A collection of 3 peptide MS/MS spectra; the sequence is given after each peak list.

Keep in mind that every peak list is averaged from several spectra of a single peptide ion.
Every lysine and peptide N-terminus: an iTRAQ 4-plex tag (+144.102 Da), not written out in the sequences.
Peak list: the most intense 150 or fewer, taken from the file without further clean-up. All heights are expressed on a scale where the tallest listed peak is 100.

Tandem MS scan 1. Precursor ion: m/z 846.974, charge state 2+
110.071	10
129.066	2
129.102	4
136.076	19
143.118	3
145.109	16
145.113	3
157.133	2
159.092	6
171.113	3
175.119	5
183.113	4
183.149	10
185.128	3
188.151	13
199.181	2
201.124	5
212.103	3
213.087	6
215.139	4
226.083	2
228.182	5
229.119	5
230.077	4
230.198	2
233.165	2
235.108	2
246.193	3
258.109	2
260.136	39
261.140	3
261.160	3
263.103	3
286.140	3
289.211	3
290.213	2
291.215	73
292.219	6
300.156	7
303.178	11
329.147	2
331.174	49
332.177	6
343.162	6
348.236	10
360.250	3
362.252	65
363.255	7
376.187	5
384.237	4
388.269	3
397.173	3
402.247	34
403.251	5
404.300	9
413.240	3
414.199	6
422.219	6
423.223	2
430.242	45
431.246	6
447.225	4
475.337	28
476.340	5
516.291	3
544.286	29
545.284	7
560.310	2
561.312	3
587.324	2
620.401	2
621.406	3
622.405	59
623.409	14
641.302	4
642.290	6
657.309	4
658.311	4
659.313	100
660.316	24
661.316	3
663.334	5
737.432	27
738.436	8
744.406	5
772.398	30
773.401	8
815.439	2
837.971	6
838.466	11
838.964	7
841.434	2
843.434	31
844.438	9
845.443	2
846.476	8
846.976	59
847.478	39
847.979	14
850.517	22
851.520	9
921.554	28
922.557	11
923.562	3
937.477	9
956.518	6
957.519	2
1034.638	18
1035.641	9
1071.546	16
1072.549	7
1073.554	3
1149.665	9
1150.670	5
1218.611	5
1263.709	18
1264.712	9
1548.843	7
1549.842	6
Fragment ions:
291.215	y1
362.252	y2
475.337	y3
622.405	y4
737.432	y5
850.517	y6
921.554	y7
1034.638	y8
1149.665	y9
1263.709	y10
260.136	b1
331.174	b2
430.242	b3
544.286	b4
659.313	b5
772.398	b6
843.434	b7
956.518	b8
1071.546	b9
1218.611	b10
641.302	b5-18
642.290	b5-17
303.178	a2
402.247	a3
516.291	a4
744.406	a6
815.439	a7
837.971	precursor-18(2+)
838.466	precursor-17(2+)
846.976	precursor(2+)
143.118	internal AV-28
157.133	internal LA-28
171.113	internal AV
185.128	internal LA
201.124	internal DL-28
229.119	internal DL
230.077	internal ND
233.165	internal FL-28
235.108	internal DF-28
261.160	internal FL
263.103	internal DF
300.156	internal DLA
329.147	internal VND
343.162	internal NDL
376.187	internal LDF
413.240	internal DLAL
414.199	internal NDLA
447.225	internal ALDF
145.109	cleaved tag
261.140	b1 M+1
292.219	y1 M+1
332.177	b2 M+1
363.255	y2 M+1
403.251	a3 M+1
431.246	b3 M+1
476.340	y3 M+1
545.284	b4 M+1
623.409	y4 M+1
660.316	b5 M+1
661.316	b5 M+2
738.436	y5 M+1
773.401	b6 M+1
838.964	precursor-17(2+) M+1
844.438	b7 M+1
845.443	b7 M+2
847.478	precursor(2+) M+1
847.979	precursor(2+) M+2
851.520	y6 M+1
922.557	y7 M+1
923.562	y7 M+2
957.519	b8 M+1
1035.641	y8 M+1
1072.549	b9 M+1
1073.554	b9 M+2
1150.670	y9 M+1
1264.712	y10 M+1
Peptide: DAVNDLALDFLAK [99%]
Formula: C71[13C]6H125N17[15N]2O23
Bonds covered: 12 of 12

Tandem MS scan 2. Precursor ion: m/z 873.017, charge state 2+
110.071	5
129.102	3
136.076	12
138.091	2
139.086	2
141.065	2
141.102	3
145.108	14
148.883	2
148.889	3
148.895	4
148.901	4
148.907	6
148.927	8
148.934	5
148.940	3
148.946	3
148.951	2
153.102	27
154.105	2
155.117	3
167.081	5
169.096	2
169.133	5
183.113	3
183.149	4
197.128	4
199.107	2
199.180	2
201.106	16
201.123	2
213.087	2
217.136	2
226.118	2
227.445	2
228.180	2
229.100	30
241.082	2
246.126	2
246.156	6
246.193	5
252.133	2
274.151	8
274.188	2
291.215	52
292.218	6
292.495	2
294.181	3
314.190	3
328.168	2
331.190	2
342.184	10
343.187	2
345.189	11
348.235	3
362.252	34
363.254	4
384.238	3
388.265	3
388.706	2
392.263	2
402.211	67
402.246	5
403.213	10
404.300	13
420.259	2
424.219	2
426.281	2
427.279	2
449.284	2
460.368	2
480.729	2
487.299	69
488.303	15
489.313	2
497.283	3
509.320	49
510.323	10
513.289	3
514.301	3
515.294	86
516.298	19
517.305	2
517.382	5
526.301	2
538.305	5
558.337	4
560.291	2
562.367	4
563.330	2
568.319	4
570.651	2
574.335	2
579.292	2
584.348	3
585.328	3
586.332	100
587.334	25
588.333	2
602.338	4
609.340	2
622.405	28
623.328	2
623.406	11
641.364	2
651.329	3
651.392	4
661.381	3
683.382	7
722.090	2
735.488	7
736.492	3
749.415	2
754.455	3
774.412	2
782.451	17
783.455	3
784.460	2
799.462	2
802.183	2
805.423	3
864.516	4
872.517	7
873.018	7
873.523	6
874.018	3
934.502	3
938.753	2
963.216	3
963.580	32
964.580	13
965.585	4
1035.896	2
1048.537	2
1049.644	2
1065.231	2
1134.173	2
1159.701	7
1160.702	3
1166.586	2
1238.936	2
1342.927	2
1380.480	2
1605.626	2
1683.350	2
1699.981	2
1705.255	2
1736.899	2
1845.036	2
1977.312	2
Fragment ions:
291.215	y1
362.252	y2
509.320	y3
622.405	y4
735.488	y5
963.580	y7
1159.701	y9
274.151	b1
345.189	b2
402.211	b3
515.294	b4
586.332	b5
683.382	b6
782.451	b7
274.188	y1-17
497.283	b4-18
568.319	b5-18
246.156	a1
487.299	a4
558.337	a5
754.455	a7
873.018	precursor(2+)
141.102	internal AP-28
169.096	internal AP
169.133	internal PV-28
197.128	internal PV
201.106	internal PM-28
229.100	internal PM
294.181	internal PVP
328.168	internal VPM
342.184	internal PMI
538.305	internal PVPMI
602.338	internal PMIIF
651.392	internal PVPMII
145.108	cleaved tag
292.218	y1 M+1
343.187	internal PMI M+1
363.254	y2 M+1
403.213	b3 M+1
488.303	a4 M+1
489.313	a4 M+2
510.323	y3 M+1
516.298	b4 M+1
517.305	b4 M+2
587.334	b5 M+1
588.333	b5 M+2
623.406	y4 M+1
736.492	y5 M+1
783.455	b7 M+1
784.460	b7 M+2
873.523	precursor(2+) M+1
874.018	precursor(2+) M+2
964.580	y7 M+1
965.585	y7 M+2
1160.702	y9 M+1
Peptide: EAGLAPVPMIIFAK [99%]
Formula: C77[13C]6H137N17[15N]2O19S
Bonds covered: 12 of 13

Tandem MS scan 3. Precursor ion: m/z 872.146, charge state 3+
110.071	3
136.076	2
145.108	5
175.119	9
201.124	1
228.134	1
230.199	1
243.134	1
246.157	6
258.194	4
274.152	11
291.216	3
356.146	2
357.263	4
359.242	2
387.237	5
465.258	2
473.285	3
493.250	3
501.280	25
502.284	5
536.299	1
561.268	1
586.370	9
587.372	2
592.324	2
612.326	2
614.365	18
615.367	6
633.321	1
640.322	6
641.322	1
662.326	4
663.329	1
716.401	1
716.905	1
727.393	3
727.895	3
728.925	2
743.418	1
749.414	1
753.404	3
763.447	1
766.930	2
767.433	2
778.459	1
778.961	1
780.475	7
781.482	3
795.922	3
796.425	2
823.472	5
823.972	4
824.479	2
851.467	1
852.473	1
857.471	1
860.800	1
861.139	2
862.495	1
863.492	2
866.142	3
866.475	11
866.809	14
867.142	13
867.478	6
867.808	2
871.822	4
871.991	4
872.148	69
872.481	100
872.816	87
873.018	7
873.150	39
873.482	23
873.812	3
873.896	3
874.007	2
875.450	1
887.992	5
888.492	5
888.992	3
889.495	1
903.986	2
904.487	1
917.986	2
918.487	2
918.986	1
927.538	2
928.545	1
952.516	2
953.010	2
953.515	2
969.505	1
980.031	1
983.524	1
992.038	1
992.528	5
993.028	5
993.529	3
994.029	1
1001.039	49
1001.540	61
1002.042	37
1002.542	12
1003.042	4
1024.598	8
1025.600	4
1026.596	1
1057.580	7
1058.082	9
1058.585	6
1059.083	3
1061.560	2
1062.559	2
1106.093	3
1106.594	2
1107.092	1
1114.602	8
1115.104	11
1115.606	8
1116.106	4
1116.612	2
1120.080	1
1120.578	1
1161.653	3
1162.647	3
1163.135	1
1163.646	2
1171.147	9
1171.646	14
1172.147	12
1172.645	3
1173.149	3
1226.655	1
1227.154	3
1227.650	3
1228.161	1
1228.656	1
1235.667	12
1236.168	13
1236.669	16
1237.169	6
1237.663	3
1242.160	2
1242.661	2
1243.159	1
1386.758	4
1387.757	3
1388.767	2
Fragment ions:
175.119	y1
359.242	y3
780.475	y8
927.538	y9
1024.598	y10
1161.653	y11
716.401	y13(2+)
766.930	y14(2+)
823.472	y15(2+)
887.992	y16(2+)
952.516	y17(2+)
1001.039	y18(2+)
1057.580	y19(2+)
1114.602	y20(2+)
1171.147	y21(2+)
274.152	b1
387.237	b2
501.280	b3
614.365	b4
969.505	b7
727.393	b11(2+)
795.922	b12(2+)
917.986	b14(2+)
763.447	y8-17
992.038	y18-18(2+)
992.528	y18-17(2+)
1106.093	y20-17(2+)
1120.080	b19-17(2+)
246.157	a1
473.285	a3
586.370	a4
866.142	precursor-18(3+)
866.475	precursor-17(3+)
872.148	precursor(3+)
228.134	internal LN
243.134	internal EI
356.146	internal PEE
110.071	immonium H
145.108	cleaved tag
502.284	b3 M+1
587.372	a4 M+1
615.367	b4 M+1
716.905	y13(2+) M+1
727.895	b11(2+) M+1
767.433	y14(2+) M+1
781.482	y8 M+1
796.425	b12(2+) M+1
823.972	y15(2+) M+1
824.479	y15(2+) M+2
866.809	precursor-17(3+) M+1
867.142	precursor-17(3+) M+2
867.478	precursor-17(3+) M+3
872.481	precursor(3+) M+1
872.816	precursor(3+) M+2
873.150	precursor(3+) M+3
888.492	y16(2+) M+1
888.992	y16(2+) M+2
889.495	y16(2+) M+3
918.487	b14(2+) M+1
918.986	b14(2+) M+2
928.545	y9 M+1
953.010	y17(2+) M+1
953.515	y17(2+) M+2
993.028	y18-17(2+) M+1
993.529	y18-17(2+) M+2
994.029	y18-17(2+) M+3
1001.540	y18(2+) M+1
1002.042	y18(2+) M+2
1002.542	y18(2+) M+3
1025.600	y10 M+1
1026.596	y10 M+2
1058.082	y19(2+) M+1
1058.585	y19(2+) M+2
1059.083	y19(2+) M+3
1106.594	y20-17(2+) M+1
1107.092	y20-17(2+) M+2
1115.104	y20(2+) M+1
1115.606	y20(2+) M+2
1116.106	y20(2+) M+3
1120.578	b19-17(2+) M+1
1162.647	y11 M+1
1163.646	y11 M+2
1171.646	y21(2+) M+1
1172.147	y21(2+) M+2
1172.645	y21(2+) M+3
Peptide: ELNLPEEITNRHPFPGPGLAIR [99%]
Formula: C115[13C]3H188N33[15N]O33
Bonds covered: 15 of 21
From protein: GMP synthase [glutamine-hydrolyzing] (GMPS, Q8IJR9)

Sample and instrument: The sample analysed here came from Plasmodium falciparum. Precursor fragmentation: HCD.